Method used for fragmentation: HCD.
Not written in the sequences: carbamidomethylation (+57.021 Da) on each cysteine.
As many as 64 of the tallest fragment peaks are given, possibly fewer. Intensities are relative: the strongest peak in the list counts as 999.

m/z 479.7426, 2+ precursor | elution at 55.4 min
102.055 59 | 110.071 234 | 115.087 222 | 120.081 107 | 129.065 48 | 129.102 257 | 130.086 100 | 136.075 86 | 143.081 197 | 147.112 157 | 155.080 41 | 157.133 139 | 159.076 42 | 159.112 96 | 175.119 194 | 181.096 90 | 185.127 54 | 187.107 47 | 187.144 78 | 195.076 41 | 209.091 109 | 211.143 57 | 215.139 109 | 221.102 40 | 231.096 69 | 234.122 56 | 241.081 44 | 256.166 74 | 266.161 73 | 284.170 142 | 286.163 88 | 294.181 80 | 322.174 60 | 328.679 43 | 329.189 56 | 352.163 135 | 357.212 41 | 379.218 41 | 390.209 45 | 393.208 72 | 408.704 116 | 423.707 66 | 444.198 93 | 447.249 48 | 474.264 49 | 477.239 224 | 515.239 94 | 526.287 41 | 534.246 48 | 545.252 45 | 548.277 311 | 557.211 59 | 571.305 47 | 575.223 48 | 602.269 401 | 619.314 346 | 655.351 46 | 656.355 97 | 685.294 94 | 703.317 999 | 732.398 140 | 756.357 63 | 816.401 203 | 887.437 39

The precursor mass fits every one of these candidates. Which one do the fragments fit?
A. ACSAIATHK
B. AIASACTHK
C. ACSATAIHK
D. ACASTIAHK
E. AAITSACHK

(E)
Number of matched b and y ions: 3 for A, 8 for B, 3 for C, 3 for D and 13 for E.

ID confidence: firm
Peak assignments:
* 110.071 = immonium H
* 115.087 = a(2)
* 129.102 = y(1)-H2O
* 130.086 = y(1)-NH3
* 143.081 = b(2)
* 147.112 = y(1)
* 157.133 = int AI-CO
* 159.076 = int SA
* 185.127 = int AI
* 187.144 = int IT-CO
* 215.139 = int IT
* 256.166 = b(3)
* 266.161 = y(2)-H2O
* 284.170 = y(2)
* 352.163 = y(6) 2+
* 357.212 = b(4)
* 408.704 = y(7) 2+
* 444.198 = y(3)
* 515.239 = y(4)
* 602.269 = y(5)
* 703.317 = y(6)
* 816.401 = y(7)
* 887.437 = y(8)